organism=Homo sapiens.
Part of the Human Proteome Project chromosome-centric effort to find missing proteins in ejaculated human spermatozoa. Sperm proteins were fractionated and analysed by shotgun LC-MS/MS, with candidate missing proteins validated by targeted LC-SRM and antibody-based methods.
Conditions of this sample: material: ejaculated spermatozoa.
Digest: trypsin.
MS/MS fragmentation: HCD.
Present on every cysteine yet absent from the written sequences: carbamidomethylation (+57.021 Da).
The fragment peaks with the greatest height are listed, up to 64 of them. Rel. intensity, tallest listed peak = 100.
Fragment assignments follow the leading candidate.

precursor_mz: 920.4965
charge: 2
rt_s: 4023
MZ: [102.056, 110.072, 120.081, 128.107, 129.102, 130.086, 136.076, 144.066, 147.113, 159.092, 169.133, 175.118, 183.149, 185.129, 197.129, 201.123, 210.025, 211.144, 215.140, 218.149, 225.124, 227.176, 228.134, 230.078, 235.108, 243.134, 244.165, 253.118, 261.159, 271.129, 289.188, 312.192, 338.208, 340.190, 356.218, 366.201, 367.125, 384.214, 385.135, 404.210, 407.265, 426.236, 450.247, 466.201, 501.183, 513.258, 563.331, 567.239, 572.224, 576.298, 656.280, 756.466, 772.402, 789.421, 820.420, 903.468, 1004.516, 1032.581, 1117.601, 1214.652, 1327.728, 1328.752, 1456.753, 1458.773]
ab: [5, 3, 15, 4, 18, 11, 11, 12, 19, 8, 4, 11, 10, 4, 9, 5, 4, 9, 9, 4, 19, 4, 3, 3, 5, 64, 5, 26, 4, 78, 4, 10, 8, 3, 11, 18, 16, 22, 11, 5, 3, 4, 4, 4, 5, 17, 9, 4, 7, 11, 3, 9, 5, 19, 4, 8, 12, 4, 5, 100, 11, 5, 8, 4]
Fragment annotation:
m/z 102.056: imm(E)
m/z 120.081: imm(F)
m/z 144.066: a1
m/z 175.118: y1
m/z 183.149: int(LP-CO)
m/z 197.129: int(LT-H2O)
m/z 211.144: int(LP)
m/z 215.140: int(LT)
m/z 243.134: a2
m/z 253.118: b2-H2O
m/z 261.159: int(LF)
m/z 271.129: b2
m/z 312.192: int(PLT)
m/z 356.218: a3
m/z 366.201: b3-H2O
m/z 384.214: b3
m/z 426.236: int(PLTN)
m/z 450.247: y3
m/z 513.258: b4
m/z 563.331: y4
m/z 772.402: y6-NH3
m/z 789.421: y6
m/z 903.468: y7
m/z 1004.516: y8
m/z 1117.601: y9
m/z 1214.652: y10
m/z 1327.728: y11
m/z 1456.753: y12
Leading candidate: [Acetyl]-EVIELPLTNPELFQR
Chance of being right: 99%
Could also be: n/a
Calculated mass: 1838.9778 Da; Precursor mass error: +0.3 ppm